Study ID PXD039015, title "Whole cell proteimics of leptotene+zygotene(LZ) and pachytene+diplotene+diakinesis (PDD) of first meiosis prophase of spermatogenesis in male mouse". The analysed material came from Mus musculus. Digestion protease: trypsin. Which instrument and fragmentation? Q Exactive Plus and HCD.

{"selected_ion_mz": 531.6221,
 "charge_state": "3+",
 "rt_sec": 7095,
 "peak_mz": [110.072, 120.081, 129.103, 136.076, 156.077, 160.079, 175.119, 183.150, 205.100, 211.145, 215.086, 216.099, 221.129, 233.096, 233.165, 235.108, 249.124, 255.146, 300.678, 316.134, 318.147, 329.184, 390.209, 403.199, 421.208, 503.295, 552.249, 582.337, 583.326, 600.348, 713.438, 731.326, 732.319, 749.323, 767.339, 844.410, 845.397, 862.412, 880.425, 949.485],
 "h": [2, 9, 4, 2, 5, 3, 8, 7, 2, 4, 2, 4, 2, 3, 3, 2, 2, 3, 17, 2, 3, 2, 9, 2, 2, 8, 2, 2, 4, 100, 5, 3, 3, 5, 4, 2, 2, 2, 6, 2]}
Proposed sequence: MTTFATNLLPLSQR [confident, 99%]
Modifications: none; Monoisotopic mass: 1591.8392 Da; Precursor mass error: +3.3 ppm; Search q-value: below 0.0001; Measured neutral mass: 1591.844 Da; Order not fixed by the main ion series: M1-T2, T3-A5, T6-N7, S12-Q13
Annotated peaks: immonium F at 120.08; y1+ at 175.12; internal-LP-CO at 183.15; a2+ at 205.10; internal-LP at 211.15; b2-H2O+ at 215.09; internal-TN at 216.10; internal-TF-CO at 221.13; b2+ at 233.10; internal-TF at 249.12; y5++ at 300.68; b3-H2O+ at 316.13; internal-TNL at 329.18; y3+ at 390.21; internal-TTFA at 421.21; y4+ at 503.30; b5+ at 552.25; y5-H2O+ at 582.34; y5-NH3+ at 583.33; y5+ at 600.35; y6+ at 713.44; b7-H2O+ at 749.32; b7+ at 767.34; b8-H2O+ at 862.41; b8+ at 880.43